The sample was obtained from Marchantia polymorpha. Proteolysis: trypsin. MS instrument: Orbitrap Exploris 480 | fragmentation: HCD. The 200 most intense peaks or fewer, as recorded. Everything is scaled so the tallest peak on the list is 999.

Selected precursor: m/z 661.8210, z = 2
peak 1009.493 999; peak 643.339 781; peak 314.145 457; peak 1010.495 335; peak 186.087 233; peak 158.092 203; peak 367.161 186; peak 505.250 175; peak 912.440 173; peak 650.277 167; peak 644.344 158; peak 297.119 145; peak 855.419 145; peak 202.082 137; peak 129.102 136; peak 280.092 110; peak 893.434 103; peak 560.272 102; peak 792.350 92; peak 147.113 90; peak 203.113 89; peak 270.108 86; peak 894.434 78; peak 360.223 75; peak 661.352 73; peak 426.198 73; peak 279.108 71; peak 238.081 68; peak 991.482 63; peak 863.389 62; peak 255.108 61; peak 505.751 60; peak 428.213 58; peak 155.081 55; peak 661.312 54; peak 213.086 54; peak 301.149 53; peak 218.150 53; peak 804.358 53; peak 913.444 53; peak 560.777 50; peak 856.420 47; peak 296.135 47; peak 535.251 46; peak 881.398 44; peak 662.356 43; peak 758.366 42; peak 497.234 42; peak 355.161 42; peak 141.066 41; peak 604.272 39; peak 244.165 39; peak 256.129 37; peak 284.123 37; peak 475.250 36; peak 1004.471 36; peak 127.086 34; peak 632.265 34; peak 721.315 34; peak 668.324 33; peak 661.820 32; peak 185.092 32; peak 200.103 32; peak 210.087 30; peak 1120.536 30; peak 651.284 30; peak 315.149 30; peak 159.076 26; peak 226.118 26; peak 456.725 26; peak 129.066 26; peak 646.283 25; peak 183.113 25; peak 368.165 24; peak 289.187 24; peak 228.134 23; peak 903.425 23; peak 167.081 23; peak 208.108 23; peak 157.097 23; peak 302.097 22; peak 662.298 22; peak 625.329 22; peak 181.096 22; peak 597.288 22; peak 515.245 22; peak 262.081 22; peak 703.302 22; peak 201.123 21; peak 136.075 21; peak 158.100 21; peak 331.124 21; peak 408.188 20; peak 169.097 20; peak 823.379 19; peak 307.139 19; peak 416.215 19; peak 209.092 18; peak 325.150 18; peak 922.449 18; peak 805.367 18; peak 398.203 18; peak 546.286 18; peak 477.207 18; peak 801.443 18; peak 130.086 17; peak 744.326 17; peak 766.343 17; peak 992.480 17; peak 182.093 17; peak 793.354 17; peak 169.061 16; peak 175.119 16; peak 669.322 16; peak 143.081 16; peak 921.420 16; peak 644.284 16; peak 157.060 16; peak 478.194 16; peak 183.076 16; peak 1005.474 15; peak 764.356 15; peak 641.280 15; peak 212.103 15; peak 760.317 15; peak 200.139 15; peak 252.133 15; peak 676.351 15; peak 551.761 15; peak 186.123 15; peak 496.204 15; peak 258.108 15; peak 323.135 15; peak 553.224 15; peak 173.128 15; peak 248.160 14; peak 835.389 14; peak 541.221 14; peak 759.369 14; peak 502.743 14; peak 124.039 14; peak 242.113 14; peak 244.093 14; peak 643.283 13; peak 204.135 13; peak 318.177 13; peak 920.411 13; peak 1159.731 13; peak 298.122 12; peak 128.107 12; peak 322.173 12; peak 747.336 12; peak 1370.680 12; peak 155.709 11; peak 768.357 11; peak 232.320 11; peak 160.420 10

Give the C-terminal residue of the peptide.
Lysine, K.

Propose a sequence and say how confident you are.
NAQPGPDPADAAAK
Match probability: 0.99
Lower-ranked matches: n/a

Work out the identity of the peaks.
y1+ at 147.11; y2+ at 218.15; y3+ at 289.19; y4+ at 360.22; y5+ at 475.25; y6+ at 546.29; y7+ at 643.34; y7++ at 322.17; y8+ at 758.37; y9+ at 855.42; y9++ at 428.21; y10+ at 912.44; y10++ at 456.73; y11+ at 1009.49; y11++ at 505.25; b2+ at 186.09; b3+ at 314.15; y1-H2O+ at 129.10; y1-NH3+ at 130.09; y2-H2O+ at 200.14; y2-NH3+ at 201.12; y7-H2O+ at 625.33; y11-H2O+ at 991.48; y12-H2O++ at 560.27; b2-NH3+ at 169.06; b3-H2O+ at 296.14; b3-NH3+ at 297.12; a2+ at 158.09; prec++ at 661.82; PG-CO internal at 127.09; AA internal at 143.08; PG internal at 155.08; PA internal at 169.10; PD-CO internal at 185.09; AQ internal at 200.10; PD internal at 213.09; QP internal at 226.12; PGP internal at 252.13; ADA internal at 258.11; GPD internal at 270.11; DPA internal at 284.12; PADA internal at 355.16; PGPD internal at 367.16; PADAA internal at 426.20; PDPAD internal at 496.20; PADAAA internal at 497.23; PGPDPA internal at 535.25; b3-NH3+ isotope at 298.12; b3+ isotope at 315.15; PGPD internal isotope at 368.17; y11++ isotope at 505.75; y12-H2O++ isotope at 560.78; y7+ isotope at 644.34; y8+ isotope at 759.37; y9+ isotope at 856.42; y10+ isotope at 913.44; y11-H2O+ isotope at 992.48; y11+ isotope at 1010.50

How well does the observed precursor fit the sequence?
The m/z calculates to 661.8204, so the error is +0.9 ppm.

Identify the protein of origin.
Transmembrane protein 135 N-terminal domain-containing protein (AXG93_4461s1160, A0A176WPV3), residues 541 to 554.

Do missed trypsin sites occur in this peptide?
No site was missed.